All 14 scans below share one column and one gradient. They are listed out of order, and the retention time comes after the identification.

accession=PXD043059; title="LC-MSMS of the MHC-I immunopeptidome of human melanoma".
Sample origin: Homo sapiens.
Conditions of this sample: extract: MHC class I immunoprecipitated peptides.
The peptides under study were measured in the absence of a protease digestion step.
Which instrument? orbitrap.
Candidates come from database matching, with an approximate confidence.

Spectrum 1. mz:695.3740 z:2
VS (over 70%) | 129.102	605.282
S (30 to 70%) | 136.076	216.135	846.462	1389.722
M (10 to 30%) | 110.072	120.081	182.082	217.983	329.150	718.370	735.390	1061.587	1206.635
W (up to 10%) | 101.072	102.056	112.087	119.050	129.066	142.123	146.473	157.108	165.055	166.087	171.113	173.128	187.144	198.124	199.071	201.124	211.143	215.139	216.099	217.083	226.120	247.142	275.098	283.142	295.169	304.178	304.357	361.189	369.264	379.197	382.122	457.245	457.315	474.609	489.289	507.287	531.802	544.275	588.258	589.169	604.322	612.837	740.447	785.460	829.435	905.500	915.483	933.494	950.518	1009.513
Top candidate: RFWDIKSKYF (prob. 99%)
Matched peaks: 112.087 imm R-NH3 | 120.081 imm F | 136.076 imm Y | 166.087 y1 | 198.124 int(KS-H2O) | 216.135 int(KS) | 304.178 b2 | 329.150 y2 | 361.189 int(SKY-H2O) | 379.197 int(SKY) | 457.245 y3 | 457.315 int(IKSK) | 544.275 y4 | 588.258 b4-NH3 | 604.322 b9-NH3++ | 605.282 b4 | 612.837 b9++ | 718.370 b5 | 785.460 y6 | 829.435 b6-NH3 | 846.462 b6 | 905.500 a7 | 915.483 b7-H2O | 933.494 b7 | 1061.587 b8 | 1206.635 b9-H2O
Retention time: 71.6 min

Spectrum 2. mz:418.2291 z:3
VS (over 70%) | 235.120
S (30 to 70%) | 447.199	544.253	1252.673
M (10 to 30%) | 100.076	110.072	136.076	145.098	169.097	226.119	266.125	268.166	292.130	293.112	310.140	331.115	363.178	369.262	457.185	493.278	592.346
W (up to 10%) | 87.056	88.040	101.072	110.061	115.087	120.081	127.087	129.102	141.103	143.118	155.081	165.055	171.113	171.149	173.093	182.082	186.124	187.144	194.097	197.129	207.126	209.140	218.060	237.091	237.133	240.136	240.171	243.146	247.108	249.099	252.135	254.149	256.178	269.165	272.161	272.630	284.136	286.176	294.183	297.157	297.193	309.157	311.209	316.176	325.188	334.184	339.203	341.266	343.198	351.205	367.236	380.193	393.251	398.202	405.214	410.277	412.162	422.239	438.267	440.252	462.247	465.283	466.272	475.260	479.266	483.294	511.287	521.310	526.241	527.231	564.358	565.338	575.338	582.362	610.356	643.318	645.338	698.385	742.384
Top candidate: ATLGPAVVPHQY (prob. 99%)
Matched peaks: 101.072 imm Q | 110.072 imm H | 136.076 imm Y | 141.103 int(PA-CO) | 143.118 int(LG-CO) | 145.098 a2 | 155.081 b2-H2O | 169.097 int(PA) | 171.113 int(LG) | 173.093 b2 | 182.082 y1 | 197.129 int(VP) | 207.126 int(PH-CO) | 226.119 int(GPA) | 235.120 int(PH) | 254.149 int(TLG-H2O) | 266.125 int(HQ) | 268.166 b3-H2O | 272.161 int(TLG) | 272.630 y4++ | 286.176 b3 | 292.130 y2-H2O | 293.112 y2-NH3 | 310.140 y2 | 325.188 b4-H2O | 339.203 int(LGPA) | 343.198 b4 | 363.178 int(PHQ) | 367.236 int(PAVV) | 422.239 b5-H2O | 440.252 b5 | 447.199 y3 | 462.247 int(VPHQ) | 483.294 a6 | 493.278 b6-H2O | 511.287 b6 | 526.241 y4-H2O | 527.231 y4-NH3 | 544.253 y4 | 582.362 a7 | 592.346 b7-H2O | 610.356 b7 | 643.318 y5 | 742.384 y6 | 1252.673 precursor
Retention time: 64.6 min

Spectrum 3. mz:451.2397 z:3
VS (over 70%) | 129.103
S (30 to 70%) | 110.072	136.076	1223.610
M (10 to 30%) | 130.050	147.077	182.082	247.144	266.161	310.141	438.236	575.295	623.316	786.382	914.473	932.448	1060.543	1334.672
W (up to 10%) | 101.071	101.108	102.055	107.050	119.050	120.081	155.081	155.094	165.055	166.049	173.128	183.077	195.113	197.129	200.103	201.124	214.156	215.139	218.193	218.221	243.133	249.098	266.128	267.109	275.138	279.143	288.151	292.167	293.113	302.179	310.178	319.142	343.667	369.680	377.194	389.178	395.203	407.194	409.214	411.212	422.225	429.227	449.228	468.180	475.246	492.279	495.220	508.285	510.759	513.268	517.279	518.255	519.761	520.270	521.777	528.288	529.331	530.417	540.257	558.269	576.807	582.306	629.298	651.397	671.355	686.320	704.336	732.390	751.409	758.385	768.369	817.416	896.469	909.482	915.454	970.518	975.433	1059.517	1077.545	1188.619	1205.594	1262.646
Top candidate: KYKDLEHKYQ (prob. 99%)
Matched peaks: 101.071 imm Q | 101.108 a1 | 102.055 imm E | 110.072 imm H | 130.050 y1-NH3 | 136.076 imm Y | 147.077 y1 | 215.139 int(LE-CO) | 243.133 int(LE) | 249.098 int(EH-H2O) | 266.161 int(HK) | 267.109 int(EH) | 275.138 b2-NH3 | 288.151 y4++ | 292.167 b2 | 293.113 y2-NH3 | 310.141 y2 | 343.667 y5-H2O++ | 377.194 int(EHK-H2O) | 395.203 int(EHK) | 407.194 int(YKD) | 409.214 y6++ | 429.227 int(HKY) | 438.236 y3 | 449.228 b7-NH3++ | 495.220 int(DLEH) | 508.285 int(LEHK) | 513.268 b8-NH3++ | 517.279 b4-H2O | 518.255 b4-NH3 | 521.777 y8-H2O++ | 558.269 y4-NH3 | 575.295 y4 | 686.320 y5-H2O | 704.336 y5 | 817.416 y6 | 896.469 b7-H2O | 914.473 b7 | 932.448 y7 | 1060.543 y8 | 1188.619 b9-NH3 | 1205.594 y9-H2O | 1223.610 y9
Retention time: 23.3 min

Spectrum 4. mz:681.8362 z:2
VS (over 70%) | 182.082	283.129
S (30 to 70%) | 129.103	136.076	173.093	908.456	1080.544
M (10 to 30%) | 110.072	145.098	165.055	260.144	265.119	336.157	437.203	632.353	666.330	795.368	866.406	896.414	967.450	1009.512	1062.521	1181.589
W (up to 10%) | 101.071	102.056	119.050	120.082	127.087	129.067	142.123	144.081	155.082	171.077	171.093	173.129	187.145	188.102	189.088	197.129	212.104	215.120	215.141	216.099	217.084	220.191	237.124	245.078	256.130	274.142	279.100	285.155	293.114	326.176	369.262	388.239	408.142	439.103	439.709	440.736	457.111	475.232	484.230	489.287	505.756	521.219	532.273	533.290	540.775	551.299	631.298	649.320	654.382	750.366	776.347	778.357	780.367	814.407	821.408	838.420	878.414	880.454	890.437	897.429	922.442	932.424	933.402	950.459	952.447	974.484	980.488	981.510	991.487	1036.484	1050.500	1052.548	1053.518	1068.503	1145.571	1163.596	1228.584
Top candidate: KMKYDEITATY (prob. 99%)
Matched peaks: 102.056 imm E | 136.076 imm Y | 145.098 int(TA-CO) | 155.082 int(TA-H2O) | 173.093 int(TA) | 182.082 y1 | 187.145 int(IT-CO) | 197.129 int(IT-H2O) | 215.141 int(IT) | 217.084 int(DE-CO) | 245.078 int(DE) | 256.130 int(TAT-H2O) | 260.144 b2 | 265.119 y2-H2O | 274.142 int(TAT) | 279.100 int(YD) | 283.129 y2 | 336.157 y3-H2O | 388.239 b3 | 408.142 int(YDE) | 437.203 y4-H2O | 533.290 b4-H2O | 540.775 b9++ | 551.299 b4 | 666.330 b5 | 795.368 b6 | 908.456 b7 | 981.510 a8 | 991.487 b8-H2O | 1009.512 b8 | 1052.548 a9 | 1080.544 b9 | 1181.589 b10
Retention time: 53.2 min

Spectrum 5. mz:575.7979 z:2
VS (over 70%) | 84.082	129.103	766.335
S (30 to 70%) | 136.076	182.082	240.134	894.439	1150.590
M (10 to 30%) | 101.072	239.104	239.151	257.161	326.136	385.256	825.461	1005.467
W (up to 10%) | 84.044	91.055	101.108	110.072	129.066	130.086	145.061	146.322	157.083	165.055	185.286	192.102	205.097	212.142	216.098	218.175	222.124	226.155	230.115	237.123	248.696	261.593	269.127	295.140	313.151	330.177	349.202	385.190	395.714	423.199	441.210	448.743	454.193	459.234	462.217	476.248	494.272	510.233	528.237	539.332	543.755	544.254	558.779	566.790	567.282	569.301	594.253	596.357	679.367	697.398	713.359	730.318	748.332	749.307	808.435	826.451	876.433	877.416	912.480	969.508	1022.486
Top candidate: KQKPGGTQSGY (prob. 99%)
Matched peaks: 84.044 imm Q-NH3 | 84.082 imm K-NH3 | 101.072 imm Q | 101.108 a1 | 136.076 imm Y | 145.061 int(SG) | 182.082 y1 | 216.098 int(QS) | 226.155 int(KP) | 230.115 int(TQ) | 239.104 y2 | 239.151 b2-H2O | 240.134 b2-NH3 | 257.161 b2 | 313.151 int(PGGT) | 326.136 y3 | 349.202 b7++ | 385.256 b3 | 441.210 int(PGGTQ) | 454.193 y4 | 476.248 b10-H2O++ | 539.332 b5 | 566.790 precursor-H2O++ | 567.282 precursor-NH3++ | 594.253 y6-H2O | 596.357 b6 | 697.398 b7 | 748.332 y8-H2O | 749.307 y8-NH3 | 766.335 y8 | 808.435 b8-NH3 | 825.461 b8 | 876.433 y9-H2O | 877.416 y9-NH3 | 894.439 y9 | 912.480 b9 | 969.508 b10 | 1005.467 y10-NH3 | 1022.486 y10 | 1150.590 precursor
Retention time: 15.4 min

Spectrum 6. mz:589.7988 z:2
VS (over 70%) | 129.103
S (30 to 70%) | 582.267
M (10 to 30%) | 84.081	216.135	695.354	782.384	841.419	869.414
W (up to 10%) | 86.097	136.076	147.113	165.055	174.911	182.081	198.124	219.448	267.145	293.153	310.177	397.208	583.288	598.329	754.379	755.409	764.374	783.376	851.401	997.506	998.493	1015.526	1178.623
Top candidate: RFYDLSSKY (prob. 99%)
Matched peaks: 84.081 imm K-NH3 | 86.097 imm L/I | 136.076 imm Y | 182.081 y1 | 198.124 int(SK-H2O) | 216.135 int(SK) | 293.153 y2-NH3 | 310.177 y2 | 397.208 y3 | 582.267 b4 | 695.354 b5 | 764.374 b6-H2O | 782.384 b6 | 841.419 a7 | 851.401 b7-H2O | 869.414 b7 | 997.506 b8
Retention time: 54.2 min

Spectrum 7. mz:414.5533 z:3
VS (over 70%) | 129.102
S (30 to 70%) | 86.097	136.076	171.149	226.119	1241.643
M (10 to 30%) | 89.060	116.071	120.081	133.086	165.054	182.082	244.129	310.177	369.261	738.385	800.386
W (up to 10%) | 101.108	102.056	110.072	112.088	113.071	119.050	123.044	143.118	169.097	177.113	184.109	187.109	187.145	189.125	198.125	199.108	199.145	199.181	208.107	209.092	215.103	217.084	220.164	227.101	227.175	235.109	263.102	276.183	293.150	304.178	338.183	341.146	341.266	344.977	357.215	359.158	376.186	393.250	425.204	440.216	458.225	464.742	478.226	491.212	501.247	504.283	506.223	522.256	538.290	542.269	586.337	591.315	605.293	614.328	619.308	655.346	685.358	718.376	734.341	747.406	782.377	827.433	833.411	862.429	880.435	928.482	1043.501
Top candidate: VVDKDFLDKY (prob. 99%)
Matched peaks: 86.097 imm L/I | 101.108 imm K | 120.081 imm F | 136.076 imm Y | 171.149 a2 | 182.082 y1 | 199.145 b2 | 293.150 y2-NH3 | 310.177 y2 | 357.215 int(LDK) | 359.158 int(DKD) | 376.186 int(DFL) | 425.204 y3 | 458.225 b8-NH3++ | 464.742 y7++ | 491.212 int(DFLD) | 504.283 int(KDFL) | 506.223 int(DKDF) | 522.256 y8++ | 538.290 y4 | 685.358 y5 | 782.377 y6-H2O | 800.386 y6 | 928.482 y7 | 1043.501 y8 | 1241.643 precursor
Retention time: 60.3 min

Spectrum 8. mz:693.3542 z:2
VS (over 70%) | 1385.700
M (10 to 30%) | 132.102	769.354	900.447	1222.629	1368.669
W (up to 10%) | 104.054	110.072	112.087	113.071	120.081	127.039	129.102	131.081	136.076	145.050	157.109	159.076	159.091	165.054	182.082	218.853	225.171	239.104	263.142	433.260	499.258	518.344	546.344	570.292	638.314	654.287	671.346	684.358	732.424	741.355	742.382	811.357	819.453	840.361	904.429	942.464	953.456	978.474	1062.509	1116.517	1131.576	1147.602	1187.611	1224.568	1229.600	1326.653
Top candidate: RLYIWSGRDGY (prob. 99%)
Matched peaks: 112.087 imm R-NH3 | 136.076 imm Y | 159.091 imm W | 182.082 y1 | 239.104 y2 | 433.260 b3 | 518.344 a4 | 546.344 b4 | 654.287 y6 | 684.358 precursor-H2O++ | 732.424 b5 | 819.453 b6 | 840.361 y7 | 953.456 y8 | 1116.517 y9 | 1147.602 b9 | 1187.611 b10-NH3 | 1229.600 y10 | 1385.700 precursor
Retention time: 65.7 min

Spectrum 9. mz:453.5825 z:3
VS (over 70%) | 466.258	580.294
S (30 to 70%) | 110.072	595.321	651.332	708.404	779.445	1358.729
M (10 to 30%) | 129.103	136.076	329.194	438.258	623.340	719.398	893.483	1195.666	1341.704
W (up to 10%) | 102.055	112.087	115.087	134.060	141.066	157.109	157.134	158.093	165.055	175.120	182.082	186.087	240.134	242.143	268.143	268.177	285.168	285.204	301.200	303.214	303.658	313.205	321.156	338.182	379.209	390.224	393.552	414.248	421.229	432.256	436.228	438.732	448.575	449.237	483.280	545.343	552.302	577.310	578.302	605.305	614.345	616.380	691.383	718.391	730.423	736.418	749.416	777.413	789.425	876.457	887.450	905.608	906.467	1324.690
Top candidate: RTAHNAIEKRY (prob. 99%)
Matched peaks: 102.055 imm E | 110.072 imm H | 112.087 imm R-NH3 | 136.076 imm Y | 158.093 int(NA-CO) | 182.082 y1 | 186.087 int(NA) | 285.204 int(KR) | 301.200 a3 | 321.156 y2-NH3 | 329.194 b3 | 338.182 y2 | 390.224 y6++ | 414.248 int(EKR) | 436.228 int(HNAI) | 438.258 a4 | 438.732 y7-NH3++ | 466.258 b4 | 552.302 a5 | 577.310 y4-H2O | 578.302 y4-NH3 | 580.294 b5 | 595.321 y4 | 623.340 a6 | 651.332 b6 | 691.383 y5-NH3 | 708.404 y5 | 779.445 y6 | 876.457 y7-NH3 | 893.483 y7 | 1358.729 precursor
Retention time: 17.3 min

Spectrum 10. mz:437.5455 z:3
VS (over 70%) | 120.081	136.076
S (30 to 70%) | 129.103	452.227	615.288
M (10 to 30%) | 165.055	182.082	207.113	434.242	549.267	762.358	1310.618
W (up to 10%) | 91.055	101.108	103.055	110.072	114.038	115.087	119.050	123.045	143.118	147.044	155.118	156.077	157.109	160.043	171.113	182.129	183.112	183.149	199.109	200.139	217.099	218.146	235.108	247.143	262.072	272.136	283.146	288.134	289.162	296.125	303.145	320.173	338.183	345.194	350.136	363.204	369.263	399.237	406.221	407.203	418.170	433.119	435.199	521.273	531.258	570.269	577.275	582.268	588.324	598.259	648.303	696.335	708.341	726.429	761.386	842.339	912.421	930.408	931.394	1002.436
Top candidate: KAYADFYRNY (prob. 99%)
Matched peaks: 101.108 a1 | 120.081 imm F | 136.076 imm Y | 182.082 y1 | 182.129 b2-H2O | 183.112 b2-NH3 | 200.139 b2 | 207.113 int(AY-CO) | 235.108 int(AY) | 296.125 y2 | 320.173 int(YR) | 345.194 b3-H2O | 350.136 int(YAD) | 363.204 b3 | 434.242 b4 | 435.199 y3-NH3 | 452.227 y3 | 521.273 a5 | 531.258 b5-H2O | 549.267 b5 | 582.268 int(DFYR) | 598.259 y4-NH3 | 615.288 y4 | 696.335 b6 | 762.358 y5 | 930.408 y7-H2O | 931.394 y7-NH3 | 1310.618 precursor
Retention time: 53.4 min

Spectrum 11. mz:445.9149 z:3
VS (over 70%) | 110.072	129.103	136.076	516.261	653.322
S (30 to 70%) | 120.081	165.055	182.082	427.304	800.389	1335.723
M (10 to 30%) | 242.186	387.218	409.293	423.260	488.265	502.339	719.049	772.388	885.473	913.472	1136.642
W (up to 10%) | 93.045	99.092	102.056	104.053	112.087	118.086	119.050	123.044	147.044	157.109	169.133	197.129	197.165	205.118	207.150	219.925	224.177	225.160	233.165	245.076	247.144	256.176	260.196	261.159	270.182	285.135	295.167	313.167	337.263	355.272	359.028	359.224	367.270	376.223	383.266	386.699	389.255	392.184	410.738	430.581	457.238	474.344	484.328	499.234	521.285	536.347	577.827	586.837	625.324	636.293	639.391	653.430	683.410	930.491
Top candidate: RVMEHFIKLY (prob. 99%)
Matched peaks: 102.056 imm E | 104.053 imm M | 110.072 imm H | 112.087 imm R-NH3 | 120.081 imm F | 136.076 imm Y | 182.082 y1 | 233.165 int(FI-CO) | 242.186 int(IK) | 256.176 b2 | 261.159 int(FI) | 285.135 int(HF) | 295.167 y2 | 355.272 int(IKL) | 359.224 a3 | 387.218 b3 | 389.255 int(FIK) | 392.184 b6-NH3++ | 410.738 y6++ | 423.260 y3 | 457.238 b7++ | 488.265 a4 | 499.234 b4-NH3 | 502.339 int(FIKL) | 516.261 b4 | 521.285 b8++ | 536.347 y4 | 577.827 b9++ | 625.324 a5 | 636.293 b5-NH3 | 653.322 b5 | 683.410 y5 | 772.388 a6 | 800.389 b6 | 885.473 a7 | 913.472 b7 | 1136.642 b9-H2O | 1335.723 precursor
Retention time: 63.0 min

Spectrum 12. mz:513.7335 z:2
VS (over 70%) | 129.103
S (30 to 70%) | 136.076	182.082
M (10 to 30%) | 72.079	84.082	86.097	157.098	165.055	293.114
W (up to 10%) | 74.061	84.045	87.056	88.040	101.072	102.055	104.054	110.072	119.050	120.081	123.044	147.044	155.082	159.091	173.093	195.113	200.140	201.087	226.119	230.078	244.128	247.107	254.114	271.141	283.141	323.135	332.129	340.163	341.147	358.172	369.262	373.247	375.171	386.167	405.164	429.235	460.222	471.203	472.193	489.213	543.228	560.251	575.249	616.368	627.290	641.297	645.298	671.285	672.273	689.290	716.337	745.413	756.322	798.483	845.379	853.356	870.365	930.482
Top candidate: GVNDKMAEY (prob. 99%)
Matched peaks: 72.079 imm V | 84.045 imm E-H2O | 84.082 imm K-NH3 | 87.056 imm N | 88.040 imm D | 102.055 imm E | 104.054 imm M | 129.103 a2 | 136.076 imm Y | 157.098 b2 | 173.093 int(AE-CO) | 182.082 y1 | 201.087 int(AE) | 230.078 int(ND) | 244.128 int(DK) | 254.114 b3-NH3 | 271.141 b3 | 293.114 y2-H2O | 332.129 int(MAE) | 358.172 a4 | 375.171 int(DKM) | 386.167 b4 | 460.222 int(KMAE) | 489.213 int(NDKM) | 627.290 b6-H2O | 641.297 y5 | 645.298 b6 | 716.337 b7 | 756.322 y6 | 845.379 b8 | 870.365 y7
Retention time: 41.4 min

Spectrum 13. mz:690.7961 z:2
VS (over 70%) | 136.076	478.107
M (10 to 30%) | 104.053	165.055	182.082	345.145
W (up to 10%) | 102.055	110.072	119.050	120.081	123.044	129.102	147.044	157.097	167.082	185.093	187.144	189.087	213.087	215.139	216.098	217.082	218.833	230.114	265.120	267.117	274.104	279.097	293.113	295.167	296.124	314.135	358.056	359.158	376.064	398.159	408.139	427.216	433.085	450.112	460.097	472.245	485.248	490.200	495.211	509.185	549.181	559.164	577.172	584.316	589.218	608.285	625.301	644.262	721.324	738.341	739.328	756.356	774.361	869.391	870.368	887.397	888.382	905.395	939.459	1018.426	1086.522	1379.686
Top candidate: QTELNTSMMYY (prob. 99%)
Matched peaks: 102.055 imm E | 104.053 imm M | 136.076 imm Y | 182.082 y1 | 189.087 int(TS) | 213.087 b2-NH3 | 216.098 int(NT) | 230.114 b2 | 345.145 y2 | 359.158 b3 | 472.245 b4 | 589.218 y4-H2O | 756.356 b7-H2O | 774.361 b7 | 887.397 b8-H2O | 888.382 b8-NH3 | 905.395 b8 | 1018.426 b9-H2O
Retention time: 80.3 min

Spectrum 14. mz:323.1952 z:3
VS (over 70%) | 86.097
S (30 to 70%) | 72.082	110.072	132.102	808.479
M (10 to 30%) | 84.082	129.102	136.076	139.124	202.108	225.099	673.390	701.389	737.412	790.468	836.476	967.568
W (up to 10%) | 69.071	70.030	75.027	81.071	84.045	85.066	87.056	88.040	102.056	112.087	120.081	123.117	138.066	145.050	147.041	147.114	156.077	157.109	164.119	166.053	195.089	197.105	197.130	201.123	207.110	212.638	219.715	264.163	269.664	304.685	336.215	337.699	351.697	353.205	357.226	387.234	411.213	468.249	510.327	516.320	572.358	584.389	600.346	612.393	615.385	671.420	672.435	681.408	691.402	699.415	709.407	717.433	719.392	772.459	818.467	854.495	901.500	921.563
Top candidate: HSKVREVL (prob. 99%)
Matched peaks: 72.082 imm V | 84.045 imm E-H2O | 84.082 imm K-NH3 | 86.097 imm L/I | 102.056 imm E | 110.072 imm H | 112.087 imm R-NH3 | 132.102 y1 | 197.105 a2 | 225.099 b2 | 304.685 b5++ | 516.320 y4 | 615.385 y5 | 719.392 b6-H2O | 737.412 b6 | 808.479 a7 | 818.467 b7-H2O | 836.476 b7 | 967.568 precursor
Retention time: 25.1 min